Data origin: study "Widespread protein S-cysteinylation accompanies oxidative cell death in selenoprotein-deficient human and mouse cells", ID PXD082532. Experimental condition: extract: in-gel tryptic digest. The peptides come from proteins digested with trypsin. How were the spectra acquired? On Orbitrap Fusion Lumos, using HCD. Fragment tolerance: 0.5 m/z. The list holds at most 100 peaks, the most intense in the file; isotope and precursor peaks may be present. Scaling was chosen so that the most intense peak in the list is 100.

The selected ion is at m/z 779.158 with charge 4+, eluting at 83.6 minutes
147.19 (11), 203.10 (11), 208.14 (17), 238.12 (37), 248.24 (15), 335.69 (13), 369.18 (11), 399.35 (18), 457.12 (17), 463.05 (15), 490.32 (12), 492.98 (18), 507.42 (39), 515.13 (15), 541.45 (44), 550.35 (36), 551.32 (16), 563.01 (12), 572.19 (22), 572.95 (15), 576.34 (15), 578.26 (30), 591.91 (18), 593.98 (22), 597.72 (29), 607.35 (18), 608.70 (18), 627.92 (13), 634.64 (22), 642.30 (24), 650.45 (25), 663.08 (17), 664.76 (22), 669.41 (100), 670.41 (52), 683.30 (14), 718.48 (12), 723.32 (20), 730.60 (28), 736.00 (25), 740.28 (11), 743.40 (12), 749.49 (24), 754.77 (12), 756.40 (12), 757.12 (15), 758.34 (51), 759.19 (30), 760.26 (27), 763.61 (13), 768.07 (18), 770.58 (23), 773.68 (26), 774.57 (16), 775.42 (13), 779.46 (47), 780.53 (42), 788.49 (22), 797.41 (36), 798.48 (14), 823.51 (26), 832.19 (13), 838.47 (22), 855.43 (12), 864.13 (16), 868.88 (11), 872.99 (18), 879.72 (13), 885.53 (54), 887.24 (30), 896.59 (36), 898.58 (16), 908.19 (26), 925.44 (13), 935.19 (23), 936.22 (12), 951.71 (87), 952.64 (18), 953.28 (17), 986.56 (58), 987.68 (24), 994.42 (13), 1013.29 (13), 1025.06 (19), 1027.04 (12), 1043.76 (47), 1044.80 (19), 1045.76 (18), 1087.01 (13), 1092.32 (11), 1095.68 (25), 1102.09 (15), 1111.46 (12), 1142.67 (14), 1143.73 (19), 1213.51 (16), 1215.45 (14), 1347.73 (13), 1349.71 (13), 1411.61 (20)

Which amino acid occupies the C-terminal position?
The residue is lysine (K).

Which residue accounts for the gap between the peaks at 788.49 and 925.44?
The distance between the peaks is 136.95, which fits the residue mass of histidine (H), 137.06.

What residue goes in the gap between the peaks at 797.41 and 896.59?
The match is valine (V): gap 99.18, residue mass 99.07.

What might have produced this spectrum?
C(nem)VIHPLHSSLSSEEQQAVFVKPPAGVTK
Match probability: 99%
Close rivals: none in contention

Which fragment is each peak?
y1 at 147.19, y2 at 248.24, y5++ at 238.12, y7 at 669.41, y8 at 797.41, y9 at 896.59, y10 at 1043.76, y11 at 1142.67, y17++ at 908.19, y18++ at 951.71, b4 at 578.26, b6 at 788.49, b7 at 925.44, b11++ at 650.45, b13++ at 758.34, b17++ at 986.56, b18-H2O++ at 1027.04, b9++ or a4 at 550.35, y7 isotope at 670.41, y8 isotope at 798.48, y10 isotope at 1044.80